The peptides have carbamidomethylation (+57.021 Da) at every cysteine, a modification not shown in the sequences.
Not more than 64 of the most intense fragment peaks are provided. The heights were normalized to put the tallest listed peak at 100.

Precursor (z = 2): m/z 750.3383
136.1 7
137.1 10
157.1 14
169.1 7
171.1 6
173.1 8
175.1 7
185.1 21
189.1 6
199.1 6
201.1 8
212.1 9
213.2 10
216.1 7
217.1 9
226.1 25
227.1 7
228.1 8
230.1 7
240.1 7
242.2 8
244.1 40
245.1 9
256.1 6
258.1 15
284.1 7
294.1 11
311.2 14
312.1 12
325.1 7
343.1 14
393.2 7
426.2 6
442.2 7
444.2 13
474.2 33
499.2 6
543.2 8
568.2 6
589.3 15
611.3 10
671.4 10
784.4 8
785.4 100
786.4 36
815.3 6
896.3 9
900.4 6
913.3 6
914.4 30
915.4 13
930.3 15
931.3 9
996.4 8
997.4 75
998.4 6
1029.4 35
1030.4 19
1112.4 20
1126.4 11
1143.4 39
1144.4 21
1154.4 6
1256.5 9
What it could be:
1. ENINDEPVDMSAR(+10) (very high)
Monoisotopic mass: 1498.6597 Da | Share of listed intensity explained: 55% | Bond coverage: 10 of 12 | Protein match: Transcriptional repressor p66-beta (GATAD2B, Q8WXI9) | Location: 98-110 | Residues the ladder does not order: E1-N2, P7-V8
Peak assignments: 185.1 is y1, 256.1 is y2, 343.1 is y3, 474.2 is y4, 589.3 is y5, 785.4 is y7, 393.2 is y7(2+), 914.4 is y8, 1029.4 is y9, 1143.4 is y10, 1256.5 is y11, 244.1 is b2, 325.1 is y3-18, 671.4 is y6-17, 896.3 is y8-18, 1126.4 is y10-17, 226.1 is b2-18, 568.2 is b5-18, 216.1 is a2, 784.4 is a7, 786.4 is y7 iso1, 915.4 is y8 iso1, 1030.4 is y9 iso1, 1144.4 is y10 iso1

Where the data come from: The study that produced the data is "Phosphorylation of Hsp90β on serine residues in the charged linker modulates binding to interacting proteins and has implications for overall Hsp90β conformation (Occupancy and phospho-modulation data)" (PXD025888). Organism of origin: Homo sapiens. Note that the instrument was Orbitrap Fusion. MS2 resolution: low (0.5 m/z tolerance).